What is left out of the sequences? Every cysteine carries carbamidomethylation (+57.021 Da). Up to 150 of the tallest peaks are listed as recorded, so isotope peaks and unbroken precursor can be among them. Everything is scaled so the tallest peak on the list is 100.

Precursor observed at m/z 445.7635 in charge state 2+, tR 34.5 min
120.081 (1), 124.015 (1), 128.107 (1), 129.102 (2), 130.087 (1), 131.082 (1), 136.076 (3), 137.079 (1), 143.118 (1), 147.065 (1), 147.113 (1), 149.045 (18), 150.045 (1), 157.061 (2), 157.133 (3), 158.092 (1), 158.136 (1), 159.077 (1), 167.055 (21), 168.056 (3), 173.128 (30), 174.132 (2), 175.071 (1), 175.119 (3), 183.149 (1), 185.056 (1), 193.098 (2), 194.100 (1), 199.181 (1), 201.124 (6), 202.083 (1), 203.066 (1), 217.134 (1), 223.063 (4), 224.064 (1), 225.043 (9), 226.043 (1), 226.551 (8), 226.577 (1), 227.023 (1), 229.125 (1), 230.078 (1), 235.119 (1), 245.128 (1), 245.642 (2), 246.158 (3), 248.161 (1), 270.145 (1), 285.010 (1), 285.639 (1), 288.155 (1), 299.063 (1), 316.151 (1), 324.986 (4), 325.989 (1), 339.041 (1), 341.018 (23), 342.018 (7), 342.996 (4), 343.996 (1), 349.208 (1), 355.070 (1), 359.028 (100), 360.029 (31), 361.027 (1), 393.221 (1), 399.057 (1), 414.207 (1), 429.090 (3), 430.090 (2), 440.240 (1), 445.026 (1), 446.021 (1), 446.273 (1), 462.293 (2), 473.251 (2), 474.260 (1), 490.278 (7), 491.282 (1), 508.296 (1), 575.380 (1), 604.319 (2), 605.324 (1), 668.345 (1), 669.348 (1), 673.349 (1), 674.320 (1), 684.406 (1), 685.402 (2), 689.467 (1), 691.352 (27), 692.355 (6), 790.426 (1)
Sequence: SDLIITTK (80%); or TDLVITTK (10%)
More than one peptide fits the precursor and some of the fragments.
Neutral mass: 889.512 Da
Labelled peaks under the best match: 129.102 = y1-H2O; 130.087 = y1-NH3; 147.113 = y1; 175.071 = a2; 185.056 = b2-H2O; 203.066 = b2; 248.161 = y2; 288.155 = a3; 316.151 = b3; 349.208 = y3; 462.293 = y4; 575.380 = y5

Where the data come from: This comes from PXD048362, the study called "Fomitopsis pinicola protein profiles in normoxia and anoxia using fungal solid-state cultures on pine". Sampled organism(s): Fomitopsis pinicola. Digestion was done with trypsin. Spectra from Orbitrap Exploris 480.